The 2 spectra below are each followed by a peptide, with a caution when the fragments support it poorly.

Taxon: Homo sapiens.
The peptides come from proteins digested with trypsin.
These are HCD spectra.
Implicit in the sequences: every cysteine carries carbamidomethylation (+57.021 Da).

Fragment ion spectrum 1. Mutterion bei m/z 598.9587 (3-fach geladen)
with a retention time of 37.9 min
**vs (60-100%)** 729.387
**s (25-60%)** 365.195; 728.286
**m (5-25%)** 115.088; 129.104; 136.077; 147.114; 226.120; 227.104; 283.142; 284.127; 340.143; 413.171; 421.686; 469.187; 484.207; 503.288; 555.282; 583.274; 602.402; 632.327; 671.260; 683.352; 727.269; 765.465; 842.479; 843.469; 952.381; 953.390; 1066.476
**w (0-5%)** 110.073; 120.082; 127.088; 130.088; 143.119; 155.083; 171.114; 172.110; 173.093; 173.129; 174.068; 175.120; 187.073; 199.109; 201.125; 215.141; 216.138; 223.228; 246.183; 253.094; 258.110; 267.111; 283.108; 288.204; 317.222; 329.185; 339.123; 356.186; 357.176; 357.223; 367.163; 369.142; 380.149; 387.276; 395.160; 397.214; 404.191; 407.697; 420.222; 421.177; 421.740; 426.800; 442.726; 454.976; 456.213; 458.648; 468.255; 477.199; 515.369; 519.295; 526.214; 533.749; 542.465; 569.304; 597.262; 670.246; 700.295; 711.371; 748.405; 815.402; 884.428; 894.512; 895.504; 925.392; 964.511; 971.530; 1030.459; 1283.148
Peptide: WHEM(ox)AGPQLPEGEAVK
Assignment confidence: 0.70
Runners-up: W(ox)HEMAGPQLPEGEAVK [0.20]; WH(ox)EMAGPQLPEGEAVK [0.05]
Same sequence; the site is what is uncertain.
Annotation, taking the likeliest candidate: {"y7": 729.39, "b6": 728.29, "y7++": 365.20, "b8": 953.39, "internal PQ": 226.12, "y5": 503.29, "b7++": 413.17, "y6": 632.33, "b5": 671.26, "y8": 842.48, "internal PEGEA": 484.21, "internal PEGEAV": 583.27, "y1-H2O": 129.10, "internal GPQ": 283.14, "y1": 147.11, "internal PE": 227.10, "b9": 1066.48, "internal PEG": 284.13, "y3": 317.22, "internal PE-CO": 199.11, "Imm-H": 110.07, "y1-NH3": 130.09, "y7-H2O": 711.37, "b8++": 477.20, "internal GP": 155.08, "y8++": 421.74, "internal GP-CO": 127.09, "a6": 700.30, "y2": 246.18, "internal LPEG": 397.21, "b9++": 533.75, "internal HE": 267.11, "internal GEAV": 357.18, "internal GEA": 258.11, "y7-H2O++": 356.19, "internal EG": 187.07, "internal AV": 171.11, "internal AV-CO": 143.12}

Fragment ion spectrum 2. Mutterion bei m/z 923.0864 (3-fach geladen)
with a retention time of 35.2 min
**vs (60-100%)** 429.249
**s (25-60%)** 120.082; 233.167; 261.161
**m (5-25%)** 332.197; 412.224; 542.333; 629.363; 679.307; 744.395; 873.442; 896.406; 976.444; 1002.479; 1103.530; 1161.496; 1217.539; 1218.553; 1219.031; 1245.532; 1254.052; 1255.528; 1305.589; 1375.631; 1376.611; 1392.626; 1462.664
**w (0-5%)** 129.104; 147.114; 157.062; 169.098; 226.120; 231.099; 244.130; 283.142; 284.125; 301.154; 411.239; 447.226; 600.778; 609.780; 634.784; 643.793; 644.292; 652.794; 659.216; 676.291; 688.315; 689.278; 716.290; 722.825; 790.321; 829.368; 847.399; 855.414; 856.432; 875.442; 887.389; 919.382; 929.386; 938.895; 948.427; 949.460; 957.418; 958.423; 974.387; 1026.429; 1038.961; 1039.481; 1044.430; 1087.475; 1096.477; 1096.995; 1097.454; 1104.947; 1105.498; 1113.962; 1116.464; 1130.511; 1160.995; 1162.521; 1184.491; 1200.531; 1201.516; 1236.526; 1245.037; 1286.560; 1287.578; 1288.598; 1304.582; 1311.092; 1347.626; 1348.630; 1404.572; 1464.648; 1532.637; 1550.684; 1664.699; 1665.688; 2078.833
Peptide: FLADEDREPGSSASSDTEEDSLPANK
Assignment confidence: 0.99
Runners-up: nothing close
PTMs: none
Calculated monoisotopic mass: 2766.2104 Da
Error: +9.7 ppm
Annotation: {"y4": 429.25, "a2": 233.17, "b2": 261.16, "Imm-F": 120.08, "b8": 976.44, "b24++": 1254.05, "y8": 873.44, "y11": 1218.55, "y12": 1305.59, "y6": 629.36, "b13": 1375.63, "y9": 1002.48, "b3": 332.20, "y7": 744.40, "y10": 1103.53, "y13": 1392.63, "b24-NH3++": 1245.53, "y4-NH3": 412.22, "b11": 1217.54, "y5": 542.33, "b22-NH3++": 1161.50, "y18++": 896.41, "b13-H2O++": 679.31, "b14": 1462.66, "y21++": 1096.48, "b10": 1130.51, "internal PAN": 283.14, "b12": 1304.58, "b7": 847.40, "y4-H2O": 411.24, "y12-H2O++": 644.29, "y1-H2O": 129.10, "b11-NH3": 1200.53, "b14-H2O++": 722.83, "y12-H2O": 1287.58, "b12-H2O++": 643.79, "y22++": 1161.00, "b13++": 688.32, "b21-NH3++": 1104.95, "b12++": 652.79, "y21-H2O++": 1087.48, "a13": 1347.63, "b24-H2O++": 1245.04, "internal PA": 169.10, "b8-H2O": 958.42, "y2-NH3": 244.13, "y20++": 1038.96, "b4": 447.23, "internal TE": 231.10, "b18-H2O++": 938.90, "y18-H2O++": 887.39, "y11++": 609.78, "y15": 1550.68, "b16": 1664.70, "y11-H2O++": 600.78, "b12-H2O": 1286.56, "y1": 147.11, "b15-NH3": 1532.64, "y11-NH3": 1201.52, "y8-H2O": 855.41, "internal EPG": 284.13}